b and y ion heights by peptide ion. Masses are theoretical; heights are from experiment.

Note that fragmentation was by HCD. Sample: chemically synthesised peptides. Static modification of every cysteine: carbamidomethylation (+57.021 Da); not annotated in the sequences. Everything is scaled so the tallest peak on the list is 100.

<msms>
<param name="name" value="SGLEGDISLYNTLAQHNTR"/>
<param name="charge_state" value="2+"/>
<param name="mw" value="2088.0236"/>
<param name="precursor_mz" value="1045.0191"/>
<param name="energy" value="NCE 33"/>
<mz>145.061 175.119 258.145 276.167 387.187 390.210 444.209 527.268 527.773 559.236 609.305 655.327 665.847 672.320 709.363 726.364 759.352 765.905 823.418 839.448 851.929 872.436 916.450 940.496 1035.499 1054.539 1217.602 1330.686 1417.718 1530.802 1645.829 1702.851</mz>
<rel_int>2 15 39 16 34 36 7 66 2 66 7 50 2 19 13 82 15 12 4 37 9 6 6 43 2 85 100 37 84 14 2 6</rel_int>
<assignment>"b2+" "y1+" "b3+" "y2+" "b4+" "y3+" "b5+" "y4+" "y9++" "b6+" "y10++" "y5+" "y11++" "b7+" "y12++" "y6+" "b8+" "y13++" "y14++" "y7+" "y15++" "b9+" "y16++" "y8+" "b10+" "y9+" "y10+" "y11+" "y12+" "y13+" "y14+" "y15+"</assignment>
</msms>

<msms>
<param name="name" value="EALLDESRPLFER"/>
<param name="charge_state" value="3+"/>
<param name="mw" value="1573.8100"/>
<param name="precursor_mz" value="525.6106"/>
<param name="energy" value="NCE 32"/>
<mz>175.119 201.087 314.171 331.187 409.238 451.230 452.754 517.275 574.788 631.330 661.367 687.872 723.391</mz>
<rel_int>9 9 2 1 2 1 21 34 100 72 10 32 7</rel_int>
<assignment>"y1+" "b2+" "b3+" "y5++" "y6++" "y3+" "y7++" "y8++" "y9++" "y10++" "y5+" "y11++" "y12++"</assignment>
</msms>

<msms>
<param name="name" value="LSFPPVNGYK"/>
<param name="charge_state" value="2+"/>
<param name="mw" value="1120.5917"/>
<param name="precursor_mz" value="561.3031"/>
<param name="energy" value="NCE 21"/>
<mz>147.113 201.123 348.192 367.198 387.711 445.245 461.245 641.366 677.362 774.414 921.483 1008.515</mz>
<rel_int>1 25 13 2 37 4 71 2 16 100 16 9</rel_int>
<assignment>"y1+" "b2+" "b3+" "y3+" "y7++" "b4+" "y8++" "b6+" "y6+" "y7+" "y8+" "y9+"</assignment>
</msms>

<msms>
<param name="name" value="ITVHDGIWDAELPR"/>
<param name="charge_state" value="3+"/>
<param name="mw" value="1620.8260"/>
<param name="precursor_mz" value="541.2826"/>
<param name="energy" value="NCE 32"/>
<mz>136.589 175.119 215.139 272.172 293.171 312.161 350.685 385.256 443.725 451.266 461.743 514.298 519.256 554.775 566.293 585.336 623.315 654.820 700.362 704.354 736.399 754.878 886.442 922.478 1037.505 1056.547 1108.542 1171.574 1237.585</mz>
<rel_int>2 13 8 38 2 1 1 59 2 8 4 72 11 1 8 89 42 10 100 3 61 6 19 5 13 3 4 5 3</rel_int>
<assignment>"y2++" "y1+" "b2+" "y2+" "y5++" "b6++" "y6++" "y3+" "y7++" "b4+" "b8++" "y4+" "b9++" "b10++" "b5+" "y5+" "b6+" "y11++" "y6+" "y12++" "b7+" "y13++" "y7+" "b8+" "b9+" "y9+" "b10+" "y10+" "b11+"</assignment>
</msms>

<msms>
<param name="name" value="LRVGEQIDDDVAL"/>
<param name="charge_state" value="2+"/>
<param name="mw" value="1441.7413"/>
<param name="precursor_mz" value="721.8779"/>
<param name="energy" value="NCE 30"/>
<mz>132.102 203.139 270.192 342.195 369.261 398.737 456.251 513.764 555.325 571.278 620.812 656.331 683.383 796.468 911.495 1026.521 1141.548 1240.617 1311.654</mz>
<rel_int>19 50 10 3 3 4 9 9 5 51 11 5 25 23 10 10 100 40 11</rel_int>
<assignment>"y1+" "y2+" "b2+" "b6++" "b3+" "b7++" "b8++" "b9++" "b5+" "b10++" "b11++" "b12++" "b6+" "b7+" "b8+" "b9+" "b10+" "b11+" "b12+"</assignment>
</msms>

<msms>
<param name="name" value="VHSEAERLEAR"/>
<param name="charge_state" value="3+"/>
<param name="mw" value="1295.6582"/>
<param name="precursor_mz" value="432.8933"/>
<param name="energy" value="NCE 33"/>
<mz>175.119 237.135 246.156 322.696 375.199 422.735 487.257 488.283 530.773 599.302</mz>
<rel_int>6 20 20 5 3 10 9 4 100 14</rel_int>
<assignment>"y1+" "b2+" "y2+" "y5++" "y3+" "y7++" "y8++" "y4+" "y9++" "y10++"</assignment>
</msms>